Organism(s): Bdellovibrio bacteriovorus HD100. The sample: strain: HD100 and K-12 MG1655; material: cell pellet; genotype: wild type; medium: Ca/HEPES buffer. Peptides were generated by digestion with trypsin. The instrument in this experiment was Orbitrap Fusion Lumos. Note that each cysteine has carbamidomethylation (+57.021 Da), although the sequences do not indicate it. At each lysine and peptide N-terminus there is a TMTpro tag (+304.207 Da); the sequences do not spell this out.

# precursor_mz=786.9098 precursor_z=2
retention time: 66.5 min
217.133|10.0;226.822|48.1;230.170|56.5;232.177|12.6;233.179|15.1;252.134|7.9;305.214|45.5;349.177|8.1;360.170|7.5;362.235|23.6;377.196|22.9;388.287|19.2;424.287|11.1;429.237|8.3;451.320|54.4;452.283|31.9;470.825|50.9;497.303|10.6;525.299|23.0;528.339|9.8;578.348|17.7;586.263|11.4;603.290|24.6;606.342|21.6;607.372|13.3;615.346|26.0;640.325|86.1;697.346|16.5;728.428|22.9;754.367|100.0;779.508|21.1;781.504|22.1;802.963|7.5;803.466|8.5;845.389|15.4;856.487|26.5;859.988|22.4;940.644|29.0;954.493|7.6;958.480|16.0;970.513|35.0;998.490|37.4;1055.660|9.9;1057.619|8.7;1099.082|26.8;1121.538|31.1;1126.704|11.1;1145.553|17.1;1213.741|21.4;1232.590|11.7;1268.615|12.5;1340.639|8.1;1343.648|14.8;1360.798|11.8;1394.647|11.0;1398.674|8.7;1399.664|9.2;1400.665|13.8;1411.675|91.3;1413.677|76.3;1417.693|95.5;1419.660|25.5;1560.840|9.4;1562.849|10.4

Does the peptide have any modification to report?
No modifications to list.

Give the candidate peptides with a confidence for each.
FYIQNPEMAR [99%]

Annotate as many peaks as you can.
305.21 -> cleaved tag, 360.17 -> y3-NH3, 377.20 -> y3, 424.29 -> a1, 452.28 -> b1, 586.26 -> y5-NH3, 603.29 -> y5, 615.35 -> b2, 728.43 -> b3, 845.39 -> y7, 856.49 -> b4, 958.48 -> y8, 1121.54 -> y9
Further peaks fit a co-eluting peptide: GYDGGPFFSADGKK, 3+, precursor 786.77. Ions: 451.32 -> y1, 525.30 -> b2, 640.33 -> b3, 697.35 -> b4, 754.37 -> b5, 940.64 -> y3, 998.49 -> b7, 1126.70 -> y5, 1145.55 -> b8, 1213.74 -> y6, 1232.59 -> b9, 1360.80 -> y7